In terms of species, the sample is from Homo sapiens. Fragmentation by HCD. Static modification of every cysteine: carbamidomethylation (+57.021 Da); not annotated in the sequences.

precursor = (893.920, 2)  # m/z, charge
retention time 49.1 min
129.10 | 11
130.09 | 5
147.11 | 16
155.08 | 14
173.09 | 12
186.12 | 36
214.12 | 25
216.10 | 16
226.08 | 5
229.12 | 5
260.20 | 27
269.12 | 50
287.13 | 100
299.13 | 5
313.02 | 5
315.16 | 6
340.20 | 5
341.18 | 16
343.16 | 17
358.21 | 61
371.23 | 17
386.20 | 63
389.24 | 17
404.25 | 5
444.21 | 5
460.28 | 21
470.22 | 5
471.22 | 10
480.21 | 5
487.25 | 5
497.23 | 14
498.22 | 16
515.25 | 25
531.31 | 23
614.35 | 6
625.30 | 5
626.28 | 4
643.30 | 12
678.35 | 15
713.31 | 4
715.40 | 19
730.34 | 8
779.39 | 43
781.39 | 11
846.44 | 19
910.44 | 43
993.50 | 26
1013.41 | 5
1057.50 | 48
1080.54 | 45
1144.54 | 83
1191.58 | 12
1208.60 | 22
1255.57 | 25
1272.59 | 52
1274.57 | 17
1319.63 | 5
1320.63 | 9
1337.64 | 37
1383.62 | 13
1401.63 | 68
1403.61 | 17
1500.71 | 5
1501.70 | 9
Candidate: ATNVEQSFMTM(ox)AAEIK [near certain]
Modifications: oxidation on M11; Molecular formula: C75H123N19O27S2; Intensity explained: 89%; Bonds covered: 14 of 15; From protein: Ras-related protein Rab-1A (RAB1A, P62820); Residues: 158-173; Stretches of unproven order: A1-T2
Interpreted peaks: 129.10 -> y1-H2O; 130.09 -> y1-NH3; 147.11 -> y1; 155.08 -> b2-H2O; 173.09 -> b2; 186.12 -> int NV-CO; 214.12 -> int NV; 216.10 -> int TN; 229.12 -> int VE; 260.20 -> y2; 269.12 -> b3-H2O; 287.13 -> b3; 315.16 -> int TNV; 343.16 -> int NVE; 358.21 -> a4; 371.23 -> y3-H2O; 386.20 -> b4; 389.24 -> y3; 444.21 -> int TNVE; 460.28 -> y4; 471.22 -> int NVEQ; 487.25 -> a5; 497.23 -> b5-H2O; 498.22 -> b5-NH3; 515.25 -> b5; 531.31 -> y5; 614.35 -> y6-CH4SO; 625.30 -> b6-H2O; 626.28 -> b6-NH3; 643.30 -> b6; 678.35 -> y6; 713.31 -> b7-NH3; 730.34 -> b7; 779.39 -> y7; 846.44 -> y8-CH4SO; 910.44 -> y8; 993.50 -> y9-CH4SO; 1057.50 -> y9; 1080.54 -> y10-CH4SO; 1144.54 -> y10; 1208.60 -> y11-CH4SO; 1255.57 -> y11-NH3; 1272.59 -> y11; 1337.64 -> y12-CH4SO; 1383.62 -> y12-H2O; 1401.63 -> y12; 1500.71 -> y13; 1501.70 -> y13 13C